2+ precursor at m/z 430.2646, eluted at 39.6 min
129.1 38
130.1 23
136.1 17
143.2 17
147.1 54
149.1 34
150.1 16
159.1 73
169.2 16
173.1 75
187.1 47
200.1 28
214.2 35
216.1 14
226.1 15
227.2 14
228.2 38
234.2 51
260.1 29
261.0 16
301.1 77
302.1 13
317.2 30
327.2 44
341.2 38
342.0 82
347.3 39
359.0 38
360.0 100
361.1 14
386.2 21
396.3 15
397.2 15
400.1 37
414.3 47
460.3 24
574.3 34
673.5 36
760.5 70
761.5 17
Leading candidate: VSVNLLSK, probability 0.99
Molecular formula: C38H70N10O12
Calculated mass: 858.5175 Da
Error: -3.3 ppm
Bond coverage: 7 of 7
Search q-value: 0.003
Taxon: Homo sapiens
Observed mass: 858.515 Da
Stretches of unproven order: none
Labelled peaks: y1 at 147.1 | y2 at 234.2 | y3 at 347.3 | y4 at 460.3 | y5 at 574.3 | y6 at 673.5 | y7 at 760.5 | b2 at 187.1 | b4 at 400.1 | y1-H2O at 129.1 | y2-H2O at 216.1 | b2-H2O at 169.2 | a2 at 159.1 | y7 isotope at 761.5

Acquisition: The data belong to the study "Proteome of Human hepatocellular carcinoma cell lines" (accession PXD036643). The sample was taken from Homo sapiens. Sample details: run type: fraction series; strain: HCCLM3; material: cultured cells; health: hepatocellular carcinoma; medium: DMEM with 10% fetal bovine serum; extract: whole-cell lysate tryptic peptides, high-pH reversed-phase fractionated; fraction: 5. Enzyme: trypsin. Spectra were acquired by HCD fragmentation; the instrument was Q Exactive HF. Fragments were measured at unit resolution, so match them within 0.5 m/z.